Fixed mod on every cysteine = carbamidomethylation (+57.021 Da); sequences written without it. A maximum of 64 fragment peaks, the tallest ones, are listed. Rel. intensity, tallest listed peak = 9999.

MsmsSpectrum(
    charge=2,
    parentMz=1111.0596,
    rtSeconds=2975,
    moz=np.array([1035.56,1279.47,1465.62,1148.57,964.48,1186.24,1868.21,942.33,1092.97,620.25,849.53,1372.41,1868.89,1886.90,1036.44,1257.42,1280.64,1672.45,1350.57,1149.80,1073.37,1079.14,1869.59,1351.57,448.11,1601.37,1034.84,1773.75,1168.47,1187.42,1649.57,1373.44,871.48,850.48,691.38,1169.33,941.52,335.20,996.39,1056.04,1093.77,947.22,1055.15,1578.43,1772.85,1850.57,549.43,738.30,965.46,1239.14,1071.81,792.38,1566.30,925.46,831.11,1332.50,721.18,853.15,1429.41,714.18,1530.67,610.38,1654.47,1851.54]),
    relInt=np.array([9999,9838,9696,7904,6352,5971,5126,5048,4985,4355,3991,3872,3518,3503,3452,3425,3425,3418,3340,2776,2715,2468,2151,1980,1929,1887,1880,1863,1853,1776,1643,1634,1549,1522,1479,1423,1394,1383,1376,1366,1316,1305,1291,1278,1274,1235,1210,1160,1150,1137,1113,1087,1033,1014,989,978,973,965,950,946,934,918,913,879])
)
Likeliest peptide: TQVQDALDAMIADGTAATISTK - very high
Modifications: none | Elemental formula: C92H157N25O36S | Mass error: +4.6 ppm | Matched intensity: 76% | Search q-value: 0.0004 | Cleavage: one end was not made by the enzyme | Order not fixed by the main ion series: T1-Q2, V3-D5, A6-L7, S20-K22
Fragment ions:
1035.56	y11+
1279.47	y13+
1465.62	y15+
1148.57	y12+
964.48	y10+
1186.24	b11+
942.33	b9+
620.25	y6+
849.53	y9+
1372.41	b13+
1868.89	b19-H2O+
1886.90	b19+
1036.44	y11+ isotope
1257.42	b12+
1280.64	y13+ isotope
1672.45	b17+
1350.57	y14+
1073.37	b10+
1351.57	y14+ isotope
448.11	y4+
1773.75	b18+
1168.47	b11-H2O+
1187.42	b11+ isotope
1649.57	y17+
1373.44	b13+ isotope
871.48	b8+
850.48	y9+ isotope
691.38	y7+
1169.33	b11-H2O+ isotope
335.20	y3+
996.39	y20++
947.22	y19++ or y10-NH3+
549.43	y5+
738.30	b7-H2O+
965.46	y10+ isotope
792.38	y8+
925.46	b9-NH3+
1332.50	y14-H2O+
853.15	b8-H2O+
1429.41	b14+
1530.67	b15+

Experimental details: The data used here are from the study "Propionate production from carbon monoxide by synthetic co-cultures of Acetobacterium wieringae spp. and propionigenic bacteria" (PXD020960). Species listed for the study: Acetobacterium wieringae and Anaerotignum neopropionicum DSM 3847. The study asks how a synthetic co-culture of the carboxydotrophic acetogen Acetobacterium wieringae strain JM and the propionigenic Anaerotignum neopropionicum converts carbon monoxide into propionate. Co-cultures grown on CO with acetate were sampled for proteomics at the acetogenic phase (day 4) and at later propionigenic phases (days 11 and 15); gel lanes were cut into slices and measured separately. The sample: strain: Acetobacterium wieringae strain JM + Anaerotignum neopropionicum DSM 3847; material: cell pellet; treatment: carbon monoxide with 20 mM acetate; medium: basal medium with 1 mM formate, 0.1 g/L yeast extract, 20 mM acetate, CO/N2/CO2 (50:30:20) headspace; time: day 15; extract: SDS lysate, in-gel trypsin digest; fraction: gel slice 3. The sample was digested using trypsin. The peptide ions were fragmented by CID; the mass spectrometer was LTQ Orbitrap. Low-resolution MS/MS; allow 0.5 m/z on fragment masses.